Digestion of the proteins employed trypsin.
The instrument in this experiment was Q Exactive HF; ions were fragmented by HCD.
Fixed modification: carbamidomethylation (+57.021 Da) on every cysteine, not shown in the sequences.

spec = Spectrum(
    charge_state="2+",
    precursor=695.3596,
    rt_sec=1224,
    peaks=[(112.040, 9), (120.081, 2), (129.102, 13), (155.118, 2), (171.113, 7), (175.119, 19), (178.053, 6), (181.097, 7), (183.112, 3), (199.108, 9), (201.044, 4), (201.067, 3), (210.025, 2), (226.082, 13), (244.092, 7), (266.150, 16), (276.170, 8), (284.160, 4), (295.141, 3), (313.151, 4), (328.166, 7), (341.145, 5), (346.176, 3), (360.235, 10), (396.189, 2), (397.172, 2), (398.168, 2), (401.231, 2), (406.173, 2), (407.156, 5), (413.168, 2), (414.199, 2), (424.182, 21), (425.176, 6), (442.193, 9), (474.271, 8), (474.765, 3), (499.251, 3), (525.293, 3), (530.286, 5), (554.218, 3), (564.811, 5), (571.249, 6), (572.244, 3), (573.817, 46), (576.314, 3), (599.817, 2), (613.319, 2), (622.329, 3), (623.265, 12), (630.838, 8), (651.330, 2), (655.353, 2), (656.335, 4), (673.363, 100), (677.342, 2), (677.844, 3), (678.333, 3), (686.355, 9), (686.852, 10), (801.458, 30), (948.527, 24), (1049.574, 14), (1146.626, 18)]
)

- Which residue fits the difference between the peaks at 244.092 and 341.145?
  The spacing comes out at 97.053. That corresponds to proline (P), residue mass 97.053.

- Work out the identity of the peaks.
  y1+ 175.119, y3+ 360.235, y5+ 576.314, y6+ 673.363, y7+ 801.458, y7++ 401.231, y8+ 948.527, y8++ 474.765, y9+ 1049.574, y9++ 525.293, y10+ 1146.626, y10++ 573.817, y11++ 630.838, b2+ 244.092, b3+ 341.145, b4+ 442.193, y6-H2O+ 655.353, y6-NH3+ 656.335, y10-H2O++ 564.811, y11-NH3++ 622.329, b2-H2O+ 226.082, b4-H2O+ 424.182, b5-H2O+ 571.249, a3+ 313.151, a4+ 414.199, parent-H2O++ 686.355, parent-NH3++ 686.852, PT-CO internal 171.113, PT-H2O internal 181.097, PT internal 199.108, FK internal 276.170, PTF-H2O internal 328.166, PTF internal 346.176, PTFK internal 474.271, PSEGK internal 499.251, imm. F 120.081

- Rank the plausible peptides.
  {"[Acetyl]-SNPTFKPSEGKR": 0.99}

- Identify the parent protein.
  c-Myc-binding protein (GEV33_006364, A0A8J6LDM2), residues 2 to 13.

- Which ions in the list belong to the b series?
  b2, b3 and b4.

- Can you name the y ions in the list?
  y1, y3, y5, y6, y7, y8, y9, y10 and y11.